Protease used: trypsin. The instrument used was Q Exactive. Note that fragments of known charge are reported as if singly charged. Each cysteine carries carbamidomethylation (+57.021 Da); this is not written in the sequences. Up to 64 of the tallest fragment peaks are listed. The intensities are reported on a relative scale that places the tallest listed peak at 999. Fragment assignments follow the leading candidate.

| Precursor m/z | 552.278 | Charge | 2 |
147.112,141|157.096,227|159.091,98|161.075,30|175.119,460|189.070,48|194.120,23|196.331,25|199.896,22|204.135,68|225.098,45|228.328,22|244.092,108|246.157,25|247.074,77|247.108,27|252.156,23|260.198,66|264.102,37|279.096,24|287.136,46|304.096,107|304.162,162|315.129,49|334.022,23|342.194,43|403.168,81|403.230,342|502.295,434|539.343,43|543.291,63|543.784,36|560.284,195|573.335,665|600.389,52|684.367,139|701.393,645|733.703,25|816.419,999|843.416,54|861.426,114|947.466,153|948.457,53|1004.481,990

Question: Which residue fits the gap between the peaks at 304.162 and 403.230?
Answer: The spacing comes out at 99.068. That corresponds to valine (V), residue mass 99.068.

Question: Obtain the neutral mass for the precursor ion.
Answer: 1102.541 Da. Working: subtract the proton mass 1.00728 from the m/z, then multiply by 2.

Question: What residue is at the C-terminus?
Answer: R, arginine.

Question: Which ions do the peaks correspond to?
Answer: 175.119 y1 +R | 304.162 y2 +E | 403.230 y3 +V | 502.295 y4 +V | 573.335 y5 +A | 701.393 y6 +Q | 816.419 y7 +D | 947.466 y8 +M | 1004.481 y9 +G | 157.096 b2 +VG | 403.168 b4 +MD | 287.136 y2-NH3 | 684.367 y6-NH3 | 342.194 y6-H2O 2+ | 161.075 internal GM-CO | 189.070 internal GM | 244.092 internal DQ | 247.074 internal MD | 304.096 internal GMD | 315.129 internal DQA

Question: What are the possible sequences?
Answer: VGMDQAVVER, very strong, 99%